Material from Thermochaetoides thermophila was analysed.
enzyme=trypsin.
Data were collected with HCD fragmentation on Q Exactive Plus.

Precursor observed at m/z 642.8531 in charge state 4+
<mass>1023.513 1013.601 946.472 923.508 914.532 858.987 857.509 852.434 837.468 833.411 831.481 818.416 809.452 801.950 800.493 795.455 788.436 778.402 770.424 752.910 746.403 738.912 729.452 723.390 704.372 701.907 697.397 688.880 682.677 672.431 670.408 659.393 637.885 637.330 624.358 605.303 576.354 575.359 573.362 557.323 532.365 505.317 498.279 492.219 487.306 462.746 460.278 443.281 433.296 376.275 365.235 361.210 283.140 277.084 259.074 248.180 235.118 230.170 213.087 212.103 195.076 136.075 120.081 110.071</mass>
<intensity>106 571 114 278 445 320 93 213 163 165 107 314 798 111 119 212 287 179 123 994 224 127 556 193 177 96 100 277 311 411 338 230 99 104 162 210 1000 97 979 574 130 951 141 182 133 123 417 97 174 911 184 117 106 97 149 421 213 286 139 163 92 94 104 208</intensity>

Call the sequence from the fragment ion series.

The precursor's neutral mass is 2567.383 Da, given m/z 642.8531 and charge 4+.

y fragments, read from the C-terminus, starting with one water and one proton (19.018):
y1 376.275: +357.257 = K(+229.16)
y2 505.317: +129.042 = E
y3 576.354: +71.037 = A
y4 723.390: +147.036 = M(+15.99)
y5 852.434: +129.044 = E
Between the last y ion and the whole peptide (MH+): 1715.96 = residues not identified by this step

b ions, from the N-terminus, starting at a proton (1.007):
b1 361.210: +360.203 = M with the terminal +229.16
b2 460.278: +99.068 = V
b3 573.362: +113.084 = L/I
b4 672.431: +99.069 = V
b5 729.452: +57.021 = G
b6 800.493: +71.041 = A
b7 857.509: +57.016 = G
b8 914.532: +57.023 = G
b9 1013.601: +99.069 = V

The complement of y 852.434 lies 703.36 from b 1013.601: residues not identified by this step

So far the sequence reads [TMT6plex]-MVLVGAGGV{703.36}EM[Oxidation]AEK[TMT6plex], with masses in place of the unread parts. Mass does not tell L from I, so L stands for either.

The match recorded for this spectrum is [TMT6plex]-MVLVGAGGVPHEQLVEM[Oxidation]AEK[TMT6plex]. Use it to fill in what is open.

- PHEQLV: calculated 703.365, observed 703.36
Total: 2567.386 Da calculated, 2567.383 Da from the precursor.

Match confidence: 0.99
Explained peaks: y1 (376.275), y2 (505.317), y3 (576.354), y4 (723.390), y5 (852.434), y11++ (778.402), b1 (361.210), b2 (460.278), b3 (573.362), b4 (672.431), b5 (729.452), b6 (800.493), b7 (857.509), b8 (914.532), b9 (1013.601), b11++ (624.358), b12++ (688.880), b13++ (752.910), b14++ (809.452), b15++ (858.987), b16++ (923.508), y2-H2O (487.306), y4-CH4SO (659.393), y5-CH4SO (788.436), y11-CH4SO++ (746.403), internal PH (235.118), internal EM[Oxidation]-H2O (259.074), internal EM[Oxidation] (277.084), internal PHEQ (492.219), internal PHEQL (605.303), internal PHEQLV (704.372), imm. H (110.071), whole tag (230.170)